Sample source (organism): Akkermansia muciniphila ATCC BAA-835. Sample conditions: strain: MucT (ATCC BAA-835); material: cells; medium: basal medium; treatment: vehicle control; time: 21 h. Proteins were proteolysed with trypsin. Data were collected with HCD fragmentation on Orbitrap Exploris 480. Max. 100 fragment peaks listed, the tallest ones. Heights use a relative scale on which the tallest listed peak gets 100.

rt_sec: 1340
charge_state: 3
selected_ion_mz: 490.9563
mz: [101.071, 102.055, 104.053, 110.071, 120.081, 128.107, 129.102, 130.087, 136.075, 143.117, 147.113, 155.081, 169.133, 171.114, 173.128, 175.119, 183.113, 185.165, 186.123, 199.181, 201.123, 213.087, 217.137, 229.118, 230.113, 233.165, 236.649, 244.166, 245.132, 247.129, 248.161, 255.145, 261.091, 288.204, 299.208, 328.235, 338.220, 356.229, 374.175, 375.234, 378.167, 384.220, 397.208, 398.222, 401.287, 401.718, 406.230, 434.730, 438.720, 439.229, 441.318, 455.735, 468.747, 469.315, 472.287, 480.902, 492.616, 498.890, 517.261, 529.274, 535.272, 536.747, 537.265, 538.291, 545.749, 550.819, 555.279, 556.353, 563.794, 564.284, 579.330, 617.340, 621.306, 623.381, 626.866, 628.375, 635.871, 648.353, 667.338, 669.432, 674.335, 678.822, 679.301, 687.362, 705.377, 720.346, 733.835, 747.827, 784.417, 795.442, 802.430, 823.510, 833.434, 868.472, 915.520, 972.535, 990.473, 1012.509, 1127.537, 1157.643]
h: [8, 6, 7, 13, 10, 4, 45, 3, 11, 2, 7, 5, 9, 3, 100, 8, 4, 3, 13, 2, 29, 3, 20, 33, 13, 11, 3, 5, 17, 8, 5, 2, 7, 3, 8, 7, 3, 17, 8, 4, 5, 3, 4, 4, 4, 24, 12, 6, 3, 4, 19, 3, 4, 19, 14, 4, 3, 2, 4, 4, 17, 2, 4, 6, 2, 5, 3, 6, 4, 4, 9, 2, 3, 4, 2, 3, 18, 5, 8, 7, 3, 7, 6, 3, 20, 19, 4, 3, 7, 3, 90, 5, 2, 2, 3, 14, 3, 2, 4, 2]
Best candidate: TVIGKGIPGIEGTTK (prob. 0.99)
Molecular formula: C65H115N17O21 | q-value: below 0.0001 | Protein: Transketolase (Amuc_0530, B2UNZ8) | Position in protein: 257-271 | Residues the ladder does not order: T1-V2, G12-T13
Assigned peaks:
- 102.055: E immonium
- 129.102: y1-H2O
- 130.087: y1-NH3
- 143.117: int(IG-CO)
- 147.113: y1
- 155.081: int(PG)
- 171.114: int(IG)
- 173.128: a2
- 183.113: b2-H2O
- 186.123: int(GK)
- 201.123: b2
- 248.161: y2
- 299.208: int(IGK)
- 356.229: int(IGKG)
- 375.234: b8-NH3++
- 397.208: int(PGIE)
- 401.718: y8++
- 406.230: y4
- 517.261: y5-H2O
- 535.272: y5
- 550.819: y11++
- 555.279: int(PGIEGT)
- 579.330: y12++
- 626.866: y13-H2O++
- 635.871: y13++
- 648.353: y6
- 669.432: b7
- 687.362: y7-H2O
- 705.377: y7
- 784.417: y8-H2O
- 802.430: y8
- 823.510: b9
- 915.520: y9
- 972.535: y10
- 1157.643: y12